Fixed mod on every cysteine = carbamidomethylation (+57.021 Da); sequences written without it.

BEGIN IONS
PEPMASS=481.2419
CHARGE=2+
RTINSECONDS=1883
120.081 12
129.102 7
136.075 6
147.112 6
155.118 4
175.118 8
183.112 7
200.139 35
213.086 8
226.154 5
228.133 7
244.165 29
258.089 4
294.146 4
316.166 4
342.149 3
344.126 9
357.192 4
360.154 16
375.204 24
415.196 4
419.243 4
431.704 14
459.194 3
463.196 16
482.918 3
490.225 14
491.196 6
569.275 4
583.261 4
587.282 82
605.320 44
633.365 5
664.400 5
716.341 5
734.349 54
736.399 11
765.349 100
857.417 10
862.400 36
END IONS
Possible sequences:
1. VPCWLMR 99%
PTMs: only the fixed ones | Molecular formula: C43H68N12O9S2 | Calculated monoisotopic mass: 960.4674 Da | Mass error: +2.0 ppm | Matched intensity: 33% | Observed mass: 960.469 Da | Order taken from the database: L5-M6
Fragment matches: 175.118 -> y1 | 419.243 -> y3 | 605.320 -> y4 | 765.349 -> y5 | 862.400 -> y6 | 431.704 -> y6++

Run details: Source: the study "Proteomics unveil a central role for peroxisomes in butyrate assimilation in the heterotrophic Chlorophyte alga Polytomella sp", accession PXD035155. organism=Polytomella sp. SAG 198.80. Recorded for this sample: strain: SAG 198.80; material: cells; medium: HBP medium with butyrate (1 gC/L); time: exponential growth phase. enzyme=trypsin. MS/MS acquired on Q Exactive HF.